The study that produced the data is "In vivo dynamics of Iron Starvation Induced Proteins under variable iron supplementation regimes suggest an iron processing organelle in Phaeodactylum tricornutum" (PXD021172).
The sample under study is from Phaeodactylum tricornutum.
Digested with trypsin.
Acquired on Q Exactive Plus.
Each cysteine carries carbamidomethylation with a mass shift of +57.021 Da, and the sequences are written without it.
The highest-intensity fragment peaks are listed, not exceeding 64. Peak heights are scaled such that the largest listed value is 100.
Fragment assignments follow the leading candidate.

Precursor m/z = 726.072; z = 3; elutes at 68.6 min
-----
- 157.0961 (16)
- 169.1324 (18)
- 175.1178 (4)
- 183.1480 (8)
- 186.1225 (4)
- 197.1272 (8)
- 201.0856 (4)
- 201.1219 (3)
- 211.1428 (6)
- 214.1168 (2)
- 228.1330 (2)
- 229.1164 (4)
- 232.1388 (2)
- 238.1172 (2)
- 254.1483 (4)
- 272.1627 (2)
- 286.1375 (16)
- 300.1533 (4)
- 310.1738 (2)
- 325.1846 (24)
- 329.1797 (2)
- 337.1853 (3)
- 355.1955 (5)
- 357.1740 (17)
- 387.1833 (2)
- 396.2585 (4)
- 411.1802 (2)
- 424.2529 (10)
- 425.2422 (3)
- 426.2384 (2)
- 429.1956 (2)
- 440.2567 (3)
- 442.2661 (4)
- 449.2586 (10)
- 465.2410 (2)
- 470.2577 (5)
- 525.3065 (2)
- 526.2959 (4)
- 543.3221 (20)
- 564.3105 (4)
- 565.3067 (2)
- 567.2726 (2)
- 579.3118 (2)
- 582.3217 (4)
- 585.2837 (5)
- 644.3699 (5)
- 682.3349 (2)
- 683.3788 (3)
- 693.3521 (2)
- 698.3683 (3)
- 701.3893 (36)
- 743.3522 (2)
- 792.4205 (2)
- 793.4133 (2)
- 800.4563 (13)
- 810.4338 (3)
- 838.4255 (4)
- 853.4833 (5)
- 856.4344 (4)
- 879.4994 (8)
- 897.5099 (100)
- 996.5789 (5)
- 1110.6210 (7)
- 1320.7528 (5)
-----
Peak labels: 157.0961 is b2, 169.1324 is int VP-CO, 175.1178 is y1, 183.1480 is int PI-CO, 186.1225 is int NV-CO, 197.1272 is int VP, 201.0856 is int EA, 201.1219 is int VE-CO, 211.1428 is int PI, 214.1168 is int NV, 228.1330 is int IN, 229.1164 is int VE, 232.1388 is y2, 254.1483 is int PVG, 272.1627 is y5++, 286.1375 is b3, 300.1533 is int VEA, 325.1846 is int PIN, 329.1797 is a4, 355.1955 is int PVGT, 357.1740 is b4, 387.1833 is int DLGT, 424.2529 is int PINV, 429.1956 is int EAID, 440.2567 is y9-H2O++, 442.2661 is a5, 449.2586 is y9++, 470.2577 is b5, 525.3065 is y5-H2O, 526.2959 is y5-NH3, 543.3221 is y5, 567.2726 is b6-H2O, 585.2837 is b6, 644.3699 is y6, 683.3788 is y7-H2O, 698.3683 is b7, 701.3893 is y7, 800.4563 is y8, 838.4255 is b9-H2O, 856.4344 is b9, 879.4994 is y9-H2O, 897.5099 is y9, 996.5789 is y10, 1110.6210 is y11, 1320.7528 is y13
Candidate: GVEAIDLGTPINVPVGTPTLGR
Reliability: 99%
Modified residues: none
Elemental formula: C96H162N26O31
Explained intensity: 89%
Cleavages seen: 16 of 21
Source protein: ATP synthase subunit beta, chloroplastic (atpB, A0T0D2)
Organism: Phaeodactylum tricornutum